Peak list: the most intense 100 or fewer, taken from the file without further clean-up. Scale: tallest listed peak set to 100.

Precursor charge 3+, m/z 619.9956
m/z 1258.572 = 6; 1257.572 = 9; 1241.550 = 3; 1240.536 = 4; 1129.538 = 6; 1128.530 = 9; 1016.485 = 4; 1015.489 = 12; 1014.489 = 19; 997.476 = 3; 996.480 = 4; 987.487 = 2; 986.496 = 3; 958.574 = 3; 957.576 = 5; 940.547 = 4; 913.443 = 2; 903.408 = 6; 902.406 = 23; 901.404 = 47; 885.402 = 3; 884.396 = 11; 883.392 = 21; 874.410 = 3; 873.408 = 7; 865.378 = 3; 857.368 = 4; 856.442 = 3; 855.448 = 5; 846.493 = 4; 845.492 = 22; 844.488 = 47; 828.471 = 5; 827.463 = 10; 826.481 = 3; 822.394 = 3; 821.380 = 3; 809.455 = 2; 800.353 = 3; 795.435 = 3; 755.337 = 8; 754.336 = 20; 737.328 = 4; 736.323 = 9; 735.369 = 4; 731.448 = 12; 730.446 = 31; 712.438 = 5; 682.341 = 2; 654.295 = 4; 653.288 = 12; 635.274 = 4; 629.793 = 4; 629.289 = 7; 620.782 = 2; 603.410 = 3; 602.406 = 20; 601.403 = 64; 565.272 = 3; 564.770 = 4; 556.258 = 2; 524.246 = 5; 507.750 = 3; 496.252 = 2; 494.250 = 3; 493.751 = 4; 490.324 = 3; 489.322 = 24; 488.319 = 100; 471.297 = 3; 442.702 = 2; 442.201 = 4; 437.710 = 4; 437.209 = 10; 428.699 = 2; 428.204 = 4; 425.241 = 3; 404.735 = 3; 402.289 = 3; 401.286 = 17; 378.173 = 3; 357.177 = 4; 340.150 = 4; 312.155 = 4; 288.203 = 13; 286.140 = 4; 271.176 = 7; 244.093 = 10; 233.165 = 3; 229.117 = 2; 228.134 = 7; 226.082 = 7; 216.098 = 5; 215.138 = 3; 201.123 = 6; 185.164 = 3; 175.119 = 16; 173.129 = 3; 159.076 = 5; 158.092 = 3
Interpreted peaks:
m/z 175.12: y1
m/z 288.20: y2
m/z 401.29: y3
m/z 488.32: y4
m/z 601.40: y5
m/z 730.45: y6
m/z 844.49: y7
m/z 957.58: y8
m/z 159.08: b2
m/z 524.25: b5
m/z 653.29: b6
m/z 754.34: b7
m/z 901.40: b8
m/z 1014.49: b9
m/z 507.75: b9^2
m/z 1128.53: b10
m/z 564.77: b10^2
m/z 1257.57: b11
m/z 629.29: b11^2
m/z 158.09: y1-17
m/z 271.18: y2-17
m/z 471.30: y4-17
m/z 712.44: y6-18
m/z 826.48: y7-18
m/z 827.46: y7-17
m/z 940.55: y8-17
m/z 635.27: b6-18
m/z 736.32: b7-18
m/z 883.39: b8-18
m/z 442.20: b8-18^2
m/z 996.48: b9-18
m/z 556.26: b10-17^2
m/z 1240.54: b11-17
m/z 496.25: a5
m/z 873.41: a8
m/z 986.50: a9
m/z 173.13: internal-LS-28
m/z 201.12: internal-LS
m/z 216.10: internal-NE-28
m/z 226.08: internal-NE-18
m/z 228.13: internal-LN
m/z 229.12: internal-LD
m/z 244.09: internal-NE
m/z 286.14: internal-GLD
m/z 357.18: internal-LNE
m/z 402.29: y3 iso1
m/z 442.70: b8-18^2 iso1
m/z 489.32: y4 iso1
m/z 490.32: y4 iso2
m/z 565.27: b10^2 iso1
m/z 602.41: y5 iso1
m/z 603.41: y5 iso2
m/z 629.79: b11^2 iso1
m/z 654.30: b6 iso1
m/z 731.45: y6 iso1
m/z 737.33: b7-18 iso1
m/z 755.34: b7 iso1
m/z 828.47: y7-17 iso1
m/z 845.49: y7 iso1
m/z 846.49: y7 iso2
m/z 874.41: a8 iso1
m/z 884.40: b8-18 iso1
m/z 885.40: b8-18 iso2
m/z 902.41: b8 iso1
m/z 903.41: b8 iso2
m/z 958.57: y8 iso1
m/z 997.48: b9-18 iso1
m/z 1015.49: b9 iso1
m/z 1016.49: b9 iso2
m/z 1129.54: b10 iso1
m/z 1241.55: b11-17 iso1
m/z 1258.57: b11 iso1
Leading candidate: TGLDHETFLNELSLLR 99%
Modified residues: none | Precursor error: +0.9 ppm | Share of listed intensity explained: 89% | Cleavages seen: 12 of 15 | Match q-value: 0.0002 | Observed mass: 1856.965 Da | Specificity: one end was not made by the enzyme

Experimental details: Origin (species): Aquifex aeolicus. Proteins were subjected to digestion with trypsin. Measured on Q Exactive (HCD).